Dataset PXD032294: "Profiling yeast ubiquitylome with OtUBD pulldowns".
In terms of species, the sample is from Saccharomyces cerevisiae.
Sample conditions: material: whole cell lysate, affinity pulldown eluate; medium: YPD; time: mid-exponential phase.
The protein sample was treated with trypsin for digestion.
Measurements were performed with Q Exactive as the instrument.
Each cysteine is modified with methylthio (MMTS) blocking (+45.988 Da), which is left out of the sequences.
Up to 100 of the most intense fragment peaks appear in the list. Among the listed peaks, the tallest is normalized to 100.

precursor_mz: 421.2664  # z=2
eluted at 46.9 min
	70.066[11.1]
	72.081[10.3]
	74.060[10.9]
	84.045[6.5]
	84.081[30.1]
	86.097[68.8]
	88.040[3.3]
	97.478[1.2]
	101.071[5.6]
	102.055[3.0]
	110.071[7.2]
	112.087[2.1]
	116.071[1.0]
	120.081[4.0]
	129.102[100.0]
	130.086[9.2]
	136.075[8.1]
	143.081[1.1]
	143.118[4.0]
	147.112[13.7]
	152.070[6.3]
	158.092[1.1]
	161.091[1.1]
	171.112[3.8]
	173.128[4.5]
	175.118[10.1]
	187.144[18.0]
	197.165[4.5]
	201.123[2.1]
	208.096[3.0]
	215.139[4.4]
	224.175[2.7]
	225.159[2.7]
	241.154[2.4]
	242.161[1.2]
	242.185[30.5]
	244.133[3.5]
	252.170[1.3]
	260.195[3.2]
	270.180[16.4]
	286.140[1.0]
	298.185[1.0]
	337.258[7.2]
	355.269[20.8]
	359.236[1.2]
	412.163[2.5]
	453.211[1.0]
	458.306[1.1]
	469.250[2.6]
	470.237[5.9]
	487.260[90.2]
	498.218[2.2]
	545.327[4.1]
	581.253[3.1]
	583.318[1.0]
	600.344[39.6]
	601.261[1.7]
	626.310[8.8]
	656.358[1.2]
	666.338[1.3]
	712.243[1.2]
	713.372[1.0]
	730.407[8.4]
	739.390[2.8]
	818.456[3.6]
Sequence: LKIPTNR, probability 60%
Precursor neutral mass: 840.518 Da
Matched peaks:
mz,ion
487.260,y_4
86.097,L/I immonium
600.344,y_5
242.185,b_2
84.081,K-NH3 immonium
355.269,b_3
70.066,P immonium
74.060,T immonium
175.118,y_1
337.258,b_3-H2O
470.237,y_4-NH3
244.133,y_4^2
224.175,b_2-H2O
225.159,b_2-NH3
469.250,y_4-H2O
112.087,R-NH3 immonium
158.092,y_1-NH3
583.318,y_5-NH3